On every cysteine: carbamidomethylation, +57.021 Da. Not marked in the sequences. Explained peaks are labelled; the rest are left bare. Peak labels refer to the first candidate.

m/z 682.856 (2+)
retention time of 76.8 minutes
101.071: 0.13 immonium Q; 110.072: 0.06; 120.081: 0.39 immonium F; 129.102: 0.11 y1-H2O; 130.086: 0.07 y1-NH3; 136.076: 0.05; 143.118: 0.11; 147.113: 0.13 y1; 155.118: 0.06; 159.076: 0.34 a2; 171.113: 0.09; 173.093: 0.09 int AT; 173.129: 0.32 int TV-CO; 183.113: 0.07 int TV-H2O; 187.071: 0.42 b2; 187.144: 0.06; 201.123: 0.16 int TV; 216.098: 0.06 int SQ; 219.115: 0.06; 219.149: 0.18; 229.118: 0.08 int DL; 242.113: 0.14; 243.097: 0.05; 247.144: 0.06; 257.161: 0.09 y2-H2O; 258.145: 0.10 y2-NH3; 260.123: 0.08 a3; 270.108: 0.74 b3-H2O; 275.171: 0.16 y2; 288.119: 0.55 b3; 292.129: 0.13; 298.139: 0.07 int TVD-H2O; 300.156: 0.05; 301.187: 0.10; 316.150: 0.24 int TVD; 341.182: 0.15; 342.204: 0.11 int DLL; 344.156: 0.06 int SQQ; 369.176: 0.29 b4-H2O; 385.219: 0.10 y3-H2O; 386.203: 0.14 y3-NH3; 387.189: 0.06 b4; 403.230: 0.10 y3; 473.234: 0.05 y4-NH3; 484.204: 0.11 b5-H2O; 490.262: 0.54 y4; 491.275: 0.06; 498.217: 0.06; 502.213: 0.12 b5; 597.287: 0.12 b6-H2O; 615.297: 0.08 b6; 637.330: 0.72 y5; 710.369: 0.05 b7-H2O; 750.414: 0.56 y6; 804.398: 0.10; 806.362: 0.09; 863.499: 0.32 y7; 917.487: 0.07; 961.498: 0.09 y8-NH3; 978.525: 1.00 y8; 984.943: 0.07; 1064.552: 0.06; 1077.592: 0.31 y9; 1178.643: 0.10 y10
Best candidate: DATVDLLFSQQK
Chance of being right: 99%
Alternatives: none
Modifications: none
Explained intensity: 84%
Bond coverage: 10 of 11
Precursor neutral mass: 1363.697 Da
Stretches of unproven order: D1-A2

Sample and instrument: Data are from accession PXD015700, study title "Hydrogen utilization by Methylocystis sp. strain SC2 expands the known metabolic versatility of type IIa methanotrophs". The biological material was derived from Methylocystis hydrogenophila. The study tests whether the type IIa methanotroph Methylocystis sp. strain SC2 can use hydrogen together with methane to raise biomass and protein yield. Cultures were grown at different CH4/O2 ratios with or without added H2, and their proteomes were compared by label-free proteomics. Recorded for this sample: strain: SC2; material: cells. The digest was prepared with trypsin. Run on Q Exactive.